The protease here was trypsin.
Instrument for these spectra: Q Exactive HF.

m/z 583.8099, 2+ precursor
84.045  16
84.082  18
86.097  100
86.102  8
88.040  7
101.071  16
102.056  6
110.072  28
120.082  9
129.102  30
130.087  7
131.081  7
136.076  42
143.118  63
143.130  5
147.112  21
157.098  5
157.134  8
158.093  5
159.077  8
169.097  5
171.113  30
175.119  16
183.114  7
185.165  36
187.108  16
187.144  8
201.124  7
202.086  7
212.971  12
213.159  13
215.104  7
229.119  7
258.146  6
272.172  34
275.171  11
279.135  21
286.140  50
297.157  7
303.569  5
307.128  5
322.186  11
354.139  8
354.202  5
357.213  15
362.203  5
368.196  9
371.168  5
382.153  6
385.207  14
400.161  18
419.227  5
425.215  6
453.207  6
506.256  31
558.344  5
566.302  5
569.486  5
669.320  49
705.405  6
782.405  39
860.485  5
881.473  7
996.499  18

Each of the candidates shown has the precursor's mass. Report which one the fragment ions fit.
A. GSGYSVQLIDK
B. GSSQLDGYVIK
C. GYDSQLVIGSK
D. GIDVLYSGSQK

D (GIDVLYSGSQK). The b and y ions that match come to 2 for A, 1 for B, 1 for C and 12 for D.

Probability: 90%
Peak identities: imm. Q-NH3 84.045 | imm. K-NH3 84.082 | imm. L/I 86.097 | imm. D 88.040 | imm. Q 101.071 | y1-H2O 129.102 | y1-NH3 130.087 | imm. Y 136.076 | a2 143.118 | y1 147.112 | b2 171.113 | int VL-CO 185.165 | int DV-CO 187.108 | int ID-CO 201.124 | int VL 213.159 | int DV 215.104 | int ID 229.119 | a3 258.146 | y2 275.171 | b3 286.140 | a4 357.213 | y3 362.203 | b4 385.207 | y4 419.227 | y5 506.256 | y6 669.320 | y7 782.405 | y8 881.473 | y9 996.499